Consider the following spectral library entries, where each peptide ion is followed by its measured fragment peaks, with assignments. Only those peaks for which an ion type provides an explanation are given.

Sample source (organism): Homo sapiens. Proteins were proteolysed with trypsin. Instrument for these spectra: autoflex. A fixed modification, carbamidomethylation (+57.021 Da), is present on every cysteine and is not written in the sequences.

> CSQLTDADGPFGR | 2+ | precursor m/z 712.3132
358.113 20 b3-H2O
376.128 22 b3
489.211 22 b4
533.280 24 y5
588.778 28 y11²⁺
719.337 37 y7
834.371 77 y8
935.416 100 y9
Reliability: 99%